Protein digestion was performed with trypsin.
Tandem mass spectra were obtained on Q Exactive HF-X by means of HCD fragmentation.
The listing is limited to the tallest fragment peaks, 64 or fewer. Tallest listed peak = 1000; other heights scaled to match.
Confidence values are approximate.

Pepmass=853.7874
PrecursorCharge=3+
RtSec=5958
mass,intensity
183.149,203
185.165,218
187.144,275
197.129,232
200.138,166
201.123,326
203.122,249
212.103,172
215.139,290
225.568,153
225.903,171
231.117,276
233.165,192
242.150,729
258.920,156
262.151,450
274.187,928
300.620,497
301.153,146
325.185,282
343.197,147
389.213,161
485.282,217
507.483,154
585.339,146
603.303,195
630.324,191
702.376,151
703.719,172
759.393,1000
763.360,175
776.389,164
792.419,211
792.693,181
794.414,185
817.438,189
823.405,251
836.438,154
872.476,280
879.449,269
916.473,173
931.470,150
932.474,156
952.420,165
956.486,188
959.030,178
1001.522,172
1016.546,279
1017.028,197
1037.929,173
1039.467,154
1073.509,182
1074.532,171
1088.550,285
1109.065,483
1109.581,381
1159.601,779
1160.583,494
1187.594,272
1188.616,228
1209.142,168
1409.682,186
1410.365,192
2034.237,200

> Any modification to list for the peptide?
Modifications to report: none.

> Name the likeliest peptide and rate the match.
AAVTGQDEAIRFLVSELGVDVDVR [almost certain, 99%]

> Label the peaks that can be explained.
ion	m/z
y2	274.187
y3	389.213
y5	603.303
y6	702.376
y7	759.393
y8	872.476
y9	1001.522
y10	1088.550
y17++	959.030
y18++	1016.546
y20++	1109.065
y21++	1159.601
y22++	1209.142
b3	242.150
b4	343.197
b10	956.486
b12++	630.324
b4-H2O	325.185

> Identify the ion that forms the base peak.
m/z 759.393 is y7: the last 7 residues (GVDVDVR), charge 1+.

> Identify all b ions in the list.
b3, b4, b10 and b12.